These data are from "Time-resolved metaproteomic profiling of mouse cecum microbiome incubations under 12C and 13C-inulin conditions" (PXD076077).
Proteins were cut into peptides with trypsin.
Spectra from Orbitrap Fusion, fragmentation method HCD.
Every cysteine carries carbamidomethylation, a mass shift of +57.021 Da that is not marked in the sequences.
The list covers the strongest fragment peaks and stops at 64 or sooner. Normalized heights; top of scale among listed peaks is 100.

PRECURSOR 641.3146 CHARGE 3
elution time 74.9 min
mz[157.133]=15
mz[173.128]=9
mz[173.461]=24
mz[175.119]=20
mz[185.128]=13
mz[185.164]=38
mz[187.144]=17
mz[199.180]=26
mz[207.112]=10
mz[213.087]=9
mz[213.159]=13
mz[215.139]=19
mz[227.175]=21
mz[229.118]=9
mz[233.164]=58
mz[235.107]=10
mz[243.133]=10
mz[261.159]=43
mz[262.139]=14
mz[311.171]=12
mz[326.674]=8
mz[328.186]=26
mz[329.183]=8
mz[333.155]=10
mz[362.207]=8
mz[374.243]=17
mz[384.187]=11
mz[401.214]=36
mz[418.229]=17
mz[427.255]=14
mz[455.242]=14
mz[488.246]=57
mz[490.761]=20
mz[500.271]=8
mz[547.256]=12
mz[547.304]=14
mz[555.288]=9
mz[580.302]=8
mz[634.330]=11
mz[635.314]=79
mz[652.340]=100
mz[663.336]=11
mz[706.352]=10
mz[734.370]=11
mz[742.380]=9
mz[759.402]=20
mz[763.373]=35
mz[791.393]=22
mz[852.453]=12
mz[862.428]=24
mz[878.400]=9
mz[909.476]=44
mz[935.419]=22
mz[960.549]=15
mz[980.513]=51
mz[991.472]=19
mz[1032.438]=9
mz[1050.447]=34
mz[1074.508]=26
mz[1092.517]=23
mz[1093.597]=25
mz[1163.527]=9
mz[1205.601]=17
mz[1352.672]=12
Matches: {"VVDIFNALDGDGAFSPER": 0.99}
Mods: none; Molecular formula: C85H128N22O29; Intensity explained: 30%; Stretches of unproven order: V1-I4, F5-A7, P16-E17
Fragment annotation: {"635.314": "y5", "488.246": "y4", "401.214": "y3", "763.373": "y7", "1050.447": "y10", "328.186": "VDI internal", "935.419": "y9", "175.119": "y1", "759.402": "b7", "427.255": "b4", "384.187": "y3-NH3", "706.352": "y6", "333.155": "FNA internal", "1032.438": "y10-H2O", "1163.527": "y11", "878.400": "y8", "742.380": "b7-NH3"}